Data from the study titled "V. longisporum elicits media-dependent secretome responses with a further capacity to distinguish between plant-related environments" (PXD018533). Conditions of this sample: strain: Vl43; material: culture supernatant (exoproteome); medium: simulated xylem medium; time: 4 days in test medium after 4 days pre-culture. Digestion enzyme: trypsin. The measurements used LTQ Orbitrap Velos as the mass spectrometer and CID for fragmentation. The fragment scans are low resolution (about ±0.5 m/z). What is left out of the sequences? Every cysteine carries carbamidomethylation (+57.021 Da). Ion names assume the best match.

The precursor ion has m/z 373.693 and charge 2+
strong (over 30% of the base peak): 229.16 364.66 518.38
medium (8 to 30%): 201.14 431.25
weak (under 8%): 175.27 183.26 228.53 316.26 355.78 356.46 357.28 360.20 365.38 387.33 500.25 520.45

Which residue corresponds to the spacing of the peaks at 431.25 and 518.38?
The gap amounts to 87.13; the matching residue is serine (S) at residue mass 87.03.

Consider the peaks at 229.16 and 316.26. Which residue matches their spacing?
With a residue mass of 87.03, serine (S) matches the gap of 87.10.

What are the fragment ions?
175.27  y1+
360.20  y3+
431.25  y4+
518.38  y5+
229.16  b2+
316.26  b3+
387.33  b4+
201.14  a2+
364.66  p-H2O++

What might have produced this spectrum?
DLSANAR 0.98

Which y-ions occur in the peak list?
y1, y3, y4 and y5.

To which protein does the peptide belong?
Mitochondrial escape protein 2 (BN1723_002633, A0A0G4LG41), residues 1204 to 1210 (not unique: other genes encoding it, 3).

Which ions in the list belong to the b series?
b2, b3 and b4.